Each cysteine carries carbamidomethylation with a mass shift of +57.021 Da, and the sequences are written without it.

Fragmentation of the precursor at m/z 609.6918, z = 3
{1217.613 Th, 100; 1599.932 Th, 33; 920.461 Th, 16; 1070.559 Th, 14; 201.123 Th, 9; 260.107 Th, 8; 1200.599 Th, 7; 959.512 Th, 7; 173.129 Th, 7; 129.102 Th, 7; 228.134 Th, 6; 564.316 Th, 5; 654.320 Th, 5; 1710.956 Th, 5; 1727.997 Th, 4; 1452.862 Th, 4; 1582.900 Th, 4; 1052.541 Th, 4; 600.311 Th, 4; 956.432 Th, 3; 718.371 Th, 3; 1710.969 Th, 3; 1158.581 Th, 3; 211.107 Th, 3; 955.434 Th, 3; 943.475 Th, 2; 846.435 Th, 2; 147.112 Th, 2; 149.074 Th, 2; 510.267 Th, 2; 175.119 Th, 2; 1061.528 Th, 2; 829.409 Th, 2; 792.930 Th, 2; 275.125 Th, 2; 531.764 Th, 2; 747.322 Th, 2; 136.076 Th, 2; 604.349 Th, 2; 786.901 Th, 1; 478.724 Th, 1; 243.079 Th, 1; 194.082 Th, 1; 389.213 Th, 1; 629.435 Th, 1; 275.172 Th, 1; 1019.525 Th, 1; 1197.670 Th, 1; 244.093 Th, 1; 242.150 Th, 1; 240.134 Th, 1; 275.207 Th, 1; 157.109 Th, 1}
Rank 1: VQFGRPLASNQLIQKK (good, 90%)
Mods: none; Chemical formula: C82H139N25O22; Theoretical neutral mass: 1826.0527 Da; Precursor error: +0.5 ppm; Share of listed intensity explained: 22%; Cleavages seen: 6 of 15; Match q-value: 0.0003; Protein match: glutaryl-CoA dehydrogenase (ETF) (NEMVEDRAFT_v1g159736, A7RKC0); Measured neutral mass: 1826.054 Da; Order not shown by the fragments: G4-Q11, L12-Q14
Matched peaks: 147.112 (y1); 275.207 (y2); 629.435 (y5); 1452.862 (y13); 1599.932 (y14); 1727.997 (y15); 228.134 (b2); 129.102 (y1-H2O); 1582.900 (y14-NH3); 1710.969 (y15-NH3); 211.107 (b2-NH3)

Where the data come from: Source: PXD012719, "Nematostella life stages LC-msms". The sample was taken from Nematostella vectensis. Digested with trypsin. Data acquired on Q Exactive. The peak lists were processed by MaxQuant, which moves fragments of known charge to their 1+ m/z.